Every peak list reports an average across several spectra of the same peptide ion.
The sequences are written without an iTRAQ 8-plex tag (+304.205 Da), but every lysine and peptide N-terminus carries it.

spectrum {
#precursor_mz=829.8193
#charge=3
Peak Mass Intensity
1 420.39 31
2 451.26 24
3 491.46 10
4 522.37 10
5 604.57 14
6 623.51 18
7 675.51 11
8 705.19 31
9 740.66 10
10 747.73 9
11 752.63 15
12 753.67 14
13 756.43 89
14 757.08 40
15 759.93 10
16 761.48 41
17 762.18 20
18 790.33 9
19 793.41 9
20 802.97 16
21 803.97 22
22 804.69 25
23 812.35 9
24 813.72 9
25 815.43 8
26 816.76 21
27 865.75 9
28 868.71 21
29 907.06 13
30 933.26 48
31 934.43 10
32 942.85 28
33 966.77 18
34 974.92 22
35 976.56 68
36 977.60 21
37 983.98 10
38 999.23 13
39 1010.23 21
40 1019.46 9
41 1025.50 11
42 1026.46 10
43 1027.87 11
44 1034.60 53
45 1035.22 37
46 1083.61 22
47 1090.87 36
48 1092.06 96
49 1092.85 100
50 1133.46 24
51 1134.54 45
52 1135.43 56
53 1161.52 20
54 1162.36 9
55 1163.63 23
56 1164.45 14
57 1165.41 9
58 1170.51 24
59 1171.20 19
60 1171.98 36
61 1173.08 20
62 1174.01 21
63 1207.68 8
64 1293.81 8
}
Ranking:
* DALAEGDKITLETAK (99%)
Order not fixed by the main ion series: G6-D7
Fragment matches: 420.39: b1 | 451.26: y1 | 491.46: b2 | 522.37: y2 | 604.57: b3 | 623.51: y3 | 675.51: b4 | 705.19: b8^2+ | 752.63: y4 or b9-H2O^2+ | 756.43: y8^2+ | 761.48: b9^2+ | 804.69: b5 | 812.35: b10^2+ | 865.75: y5 | 868.71: b11^2+ | 907.06: y11^2+ | 933.26: b12^2+ | 942.85: y12^2+ | 966.77: y6 | 976.56: b7 | 977.60: b7 isotope | 983.98: b13^2+ | 999.23: y13^2+ | 1010.23: b14-H2O^2+ | 1019.46: b14^2+ | 1034.60: y14^2+

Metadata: The sample was sourced from Arabidopsis thaliana. Peptides were fragmented with CID. MS2 resolution: low (0.5 m/z tolerance).